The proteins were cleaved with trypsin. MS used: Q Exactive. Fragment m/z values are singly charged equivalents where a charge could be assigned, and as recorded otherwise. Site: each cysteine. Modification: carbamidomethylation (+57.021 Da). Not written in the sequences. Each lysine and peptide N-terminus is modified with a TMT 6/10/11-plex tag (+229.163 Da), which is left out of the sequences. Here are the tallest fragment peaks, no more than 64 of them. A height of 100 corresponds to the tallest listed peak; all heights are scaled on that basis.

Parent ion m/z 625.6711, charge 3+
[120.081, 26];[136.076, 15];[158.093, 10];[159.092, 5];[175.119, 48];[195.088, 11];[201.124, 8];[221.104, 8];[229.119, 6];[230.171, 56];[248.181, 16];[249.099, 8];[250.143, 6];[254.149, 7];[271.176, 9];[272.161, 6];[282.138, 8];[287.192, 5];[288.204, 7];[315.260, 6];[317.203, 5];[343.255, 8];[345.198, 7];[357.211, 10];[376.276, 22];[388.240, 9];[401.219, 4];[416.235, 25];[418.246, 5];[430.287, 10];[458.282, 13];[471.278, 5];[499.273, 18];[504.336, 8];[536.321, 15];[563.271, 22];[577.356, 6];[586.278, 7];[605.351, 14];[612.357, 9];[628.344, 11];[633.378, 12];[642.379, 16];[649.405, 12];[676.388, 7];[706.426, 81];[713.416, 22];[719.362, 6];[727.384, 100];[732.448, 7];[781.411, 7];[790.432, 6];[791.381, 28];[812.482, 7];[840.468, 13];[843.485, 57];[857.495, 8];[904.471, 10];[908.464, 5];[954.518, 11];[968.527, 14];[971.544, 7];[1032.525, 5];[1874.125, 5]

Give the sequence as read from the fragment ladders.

The precursor sits at m/z 625.6711 with charge 3+, so the neutral mass is 1873.991 Da.

With water plus a proton (19.018) as the starting point, the y ladder from the C-terminus reads:
y1 175.119: +156.101 = R
y2 288.204: +113.085 = L/I
y4 536.321: +248.117 = possibly F + T (order not shown)
y5 649.405: +113.084 = L/I
y6 706.426: +57.021 = G
y7 843.485: +137.059 = H
y8 971.544: +128.059 = Q
From the last y ion up to MH+: 903.45 = residues not identified by this step

b series, read from the N-terminus, beginning at a proton (1.007):
b1 287.192: +286.185 = G with the terminal +229.16
b2 416.235: +129.043 = E
b3 563.271: +147.036 = M(+15.99)
b5 791.381: +228.110 = possibly D + L/I, or E + V, or M + P (order not shown)
b6 904.471: +113.090 = L/I
b7 1032.525: +128.054 = Q

Combined: GEM[Oxidation][228.110 Da]LQHGL[248.117 Da]LR. These steps give only the mass of each gap. L stands for leucine or isoleucine, which have the same mass.

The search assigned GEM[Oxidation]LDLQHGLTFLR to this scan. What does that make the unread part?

LD accounts for the 228.110 gap (calc. 228.111).
TF accounts for the 248.117 gap (calc. 248.116).
The whole peptide comes to 1873.992 Da, against 1873.991 measured.

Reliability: 0.99
Fragment ions: b5-CH4SO 727.384, y6 706.426, y7 843.485, whole tag 230.171, y1 175.119, b5 791.381, imm(F) 120.081, b2 416.235, b3 563.271, b3-CH4SO 499.273, y4 536.321, b7-CH4SO 968.527, b6-CH4SO 840.468, y5 649.405, int. HG 195.088, y8-NH3 954.518, b6 904.471, y1-NH3 158.093, b4-CH4SO 612.357, a2 388.240, y2-NH3 271.176, int. LD-CO 201.124, y2 288.204, y8 971.544, int. GLT-H2O 254.149, int. LD 229.119, int. GLT 272.161, y3-NH3 418.246, b7 1032.525, b1 287.192